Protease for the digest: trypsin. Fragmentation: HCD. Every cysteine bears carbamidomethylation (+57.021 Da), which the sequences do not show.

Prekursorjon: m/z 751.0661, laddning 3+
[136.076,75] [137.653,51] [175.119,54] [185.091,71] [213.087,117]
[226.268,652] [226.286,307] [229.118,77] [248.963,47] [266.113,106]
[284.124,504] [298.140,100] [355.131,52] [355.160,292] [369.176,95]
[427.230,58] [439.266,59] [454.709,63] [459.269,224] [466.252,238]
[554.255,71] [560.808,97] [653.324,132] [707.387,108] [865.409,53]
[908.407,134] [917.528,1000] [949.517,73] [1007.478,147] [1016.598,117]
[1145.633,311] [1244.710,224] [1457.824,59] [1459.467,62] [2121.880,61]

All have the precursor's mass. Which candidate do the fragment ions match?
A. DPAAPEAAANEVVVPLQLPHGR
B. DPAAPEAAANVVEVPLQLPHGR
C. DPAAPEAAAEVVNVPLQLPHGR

B - DPAAPEAAANVVEVPLQLPHGR. Matched b and y ions stand at 11 for A, 14 for B and 10 for C.

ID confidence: 0.99
Fragment annotation: [(175.119, "y1"), (185.091, "a2"), (213.087, "b2"), (229.118, "internal-VE"), (266.113, "b3-H2O"), (284.124, "b3"), (298.140, "internal-APE"), (355.160, "b4"), (369.176, "internal-AAPE"), (459.269, "y8++"), (466.252, "y4"), (554.255, "internal-PEAAAN"), (707.387, "y6"), (908.407, "b10"), (917.528, "y8"), (1007.478, "b11"), (1016.598, "y9"), (1145.633, "y10"), (1244.710, "y11"), (1457.824, "y13")]